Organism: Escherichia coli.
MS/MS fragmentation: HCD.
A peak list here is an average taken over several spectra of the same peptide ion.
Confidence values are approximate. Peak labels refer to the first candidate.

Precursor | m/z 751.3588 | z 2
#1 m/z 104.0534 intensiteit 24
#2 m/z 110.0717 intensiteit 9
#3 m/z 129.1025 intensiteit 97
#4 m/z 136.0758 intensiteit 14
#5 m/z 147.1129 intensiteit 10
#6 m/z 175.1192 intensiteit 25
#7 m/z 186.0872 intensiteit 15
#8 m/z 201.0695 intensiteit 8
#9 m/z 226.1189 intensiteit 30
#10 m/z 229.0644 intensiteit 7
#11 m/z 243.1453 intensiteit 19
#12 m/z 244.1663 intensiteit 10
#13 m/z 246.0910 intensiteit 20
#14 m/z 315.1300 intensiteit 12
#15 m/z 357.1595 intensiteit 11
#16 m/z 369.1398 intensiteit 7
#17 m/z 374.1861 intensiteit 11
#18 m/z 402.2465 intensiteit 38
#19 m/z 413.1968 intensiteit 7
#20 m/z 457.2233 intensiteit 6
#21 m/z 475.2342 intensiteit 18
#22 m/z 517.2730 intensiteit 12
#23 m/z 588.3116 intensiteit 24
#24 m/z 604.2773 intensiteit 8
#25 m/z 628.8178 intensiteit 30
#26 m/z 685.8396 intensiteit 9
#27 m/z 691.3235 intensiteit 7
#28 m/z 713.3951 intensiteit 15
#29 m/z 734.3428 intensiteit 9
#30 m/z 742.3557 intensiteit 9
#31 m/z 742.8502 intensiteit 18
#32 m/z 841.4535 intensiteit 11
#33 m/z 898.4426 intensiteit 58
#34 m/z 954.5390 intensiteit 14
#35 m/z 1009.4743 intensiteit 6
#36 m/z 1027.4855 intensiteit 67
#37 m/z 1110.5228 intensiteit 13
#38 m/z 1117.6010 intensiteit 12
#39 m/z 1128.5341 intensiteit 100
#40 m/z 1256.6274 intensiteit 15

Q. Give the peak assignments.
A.
104.0534: imm(M)
136.0758: imm(Y)
175.1192: y1
229.0644: b2-NH3
243.1453: internal NK
246.0910: b2
357.1595: b3-NH3
374.1861: b3
402.2465: y3
457.2233: b4-H2O
475.2342: b4
517.2730: y4
588.3116: y5
604.2773: b5
628.8178: y10++
685.8396: y11++
742.3557: prec-H2O++
742.8502: prec-NH3++
898.4426: y7
1009.4743: y8-H2O
1027.4855: y8
1110.5228: y9-H2O
1128.5341: y9
1256.6274: y10

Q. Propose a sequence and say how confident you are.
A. MNKTEFYADLNR
How sure: secure

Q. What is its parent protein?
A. Free methionine-R-sulfoxide reductase (msrC, P76270), residues 1 to 12.

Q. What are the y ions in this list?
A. y1, y3, y4, y5, y7, y8, y9, y10 and y11.

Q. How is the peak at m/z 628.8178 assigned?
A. The peak at m/z 628.8178 is assigned to y10++, which represents the last 10 residues (KTEFYADLNR), charge 2+.